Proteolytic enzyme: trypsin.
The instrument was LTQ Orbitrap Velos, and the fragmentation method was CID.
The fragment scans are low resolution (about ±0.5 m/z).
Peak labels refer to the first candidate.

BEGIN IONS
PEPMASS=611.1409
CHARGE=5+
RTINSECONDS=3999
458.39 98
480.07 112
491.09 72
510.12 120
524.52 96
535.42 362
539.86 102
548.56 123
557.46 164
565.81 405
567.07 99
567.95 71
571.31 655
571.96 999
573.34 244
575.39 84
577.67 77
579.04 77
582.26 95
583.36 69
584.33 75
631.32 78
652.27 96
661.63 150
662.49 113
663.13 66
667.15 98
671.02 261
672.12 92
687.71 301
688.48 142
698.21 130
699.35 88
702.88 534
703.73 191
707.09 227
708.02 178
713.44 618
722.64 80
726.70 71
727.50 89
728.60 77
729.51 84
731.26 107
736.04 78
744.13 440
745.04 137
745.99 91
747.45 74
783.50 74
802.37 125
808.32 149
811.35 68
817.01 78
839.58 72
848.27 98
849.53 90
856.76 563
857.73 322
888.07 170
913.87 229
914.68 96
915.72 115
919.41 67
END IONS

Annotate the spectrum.
y12^2 (744.13), y14^2 (856.76), y14^3 (571.31), y18^3 (713.44), b8^2 (458.39), b12^2 (671.02), b14^2 (783.50), b7 or y21^3 (802.37)

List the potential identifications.
#1 LNYTRPGLPTLNPQLLEAWKNEVKEK 99%

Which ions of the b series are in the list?
b8, b12 and b14.

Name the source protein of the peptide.
Zinc finger protein 512B (ZNF512B, Q96KM6), residues 722 to 747.

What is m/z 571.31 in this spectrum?
The signal at m/z 571.31 is annotated y14^3: the last 14 residues (PQLLEAWKNEVKEK), charge 3+.